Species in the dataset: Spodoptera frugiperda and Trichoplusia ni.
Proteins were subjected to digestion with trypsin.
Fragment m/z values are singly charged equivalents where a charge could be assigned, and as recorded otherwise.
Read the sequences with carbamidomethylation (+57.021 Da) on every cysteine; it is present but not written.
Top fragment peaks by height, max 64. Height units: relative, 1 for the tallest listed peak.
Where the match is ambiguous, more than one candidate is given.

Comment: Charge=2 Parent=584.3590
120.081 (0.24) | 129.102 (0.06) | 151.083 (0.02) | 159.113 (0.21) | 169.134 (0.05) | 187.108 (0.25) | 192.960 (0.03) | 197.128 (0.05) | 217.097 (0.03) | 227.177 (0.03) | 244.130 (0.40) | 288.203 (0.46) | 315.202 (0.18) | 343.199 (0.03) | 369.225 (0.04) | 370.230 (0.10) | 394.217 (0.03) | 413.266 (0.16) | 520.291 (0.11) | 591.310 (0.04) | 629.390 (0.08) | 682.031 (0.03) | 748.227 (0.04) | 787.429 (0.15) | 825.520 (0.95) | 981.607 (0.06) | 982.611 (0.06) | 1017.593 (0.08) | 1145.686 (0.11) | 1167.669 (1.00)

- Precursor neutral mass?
  Mass (neutral) 1166.703 Da, computed as (m/z − 1.00728) × 2.

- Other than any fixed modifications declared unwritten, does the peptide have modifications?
  Yes, deamidation on N9.

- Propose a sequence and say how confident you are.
  #1 SVGVPVILN(deam)LR, probability 0.99

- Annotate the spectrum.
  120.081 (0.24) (unassigned) | 129.102 (0.06) (unassigned) | 151.083 (0.02) (unassigned) | 159.113 (0.21) (a2) | 169.134 (0.05) (VP-CO internal) | 187.108 (0.25) (b2) | 192.960 (0.03) (unassigned) | 197.128 (0.05) (VP internal) | 217.097 (0.03) (unassigned) | 227.177 (0.03) (IL internal) | 244.130 (0.40) (b3) | 288.203 (0.46) (y2) | 315.202 (0.18) (y5^2) | 343.199 (0.03) (b4) | 369.225 (0.04) (unassigned) | 370.230 (0.10) (unassigned) | 394.217 (0.03) (unassigned) | 413.266 (0.16) (y7^2) | 520.291 (0.11) (unassigned) | 591.310 (0.04) (unassigned) | 629.390 (0.08) (unassigned) | 682.031 (0.03) (unassigned) | 748.227 (0.04) (unassigned) | 787.429 (0.15) (unassigned) | 825.520 (0.95) (y7) | 981.607 (0.06) (y9) | 982.611 (0.06) (y9 isotope) | 1017.593 (0.08) (unassigned) | 1145.686 (0.11) (unassigned) | 1167.669 (1.00) (unassigned)

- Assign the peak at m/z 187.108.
  m/z 187.108 is labelled b2, which refers to the first 2 residues (SV), charge 1+.

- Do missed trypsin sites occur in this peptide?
  None present.

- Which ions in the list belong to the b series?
  b2, b3 and b4.

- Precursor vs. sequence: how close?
  The m/z should be 584.3584 in theory, so the error is +1.0 ppm.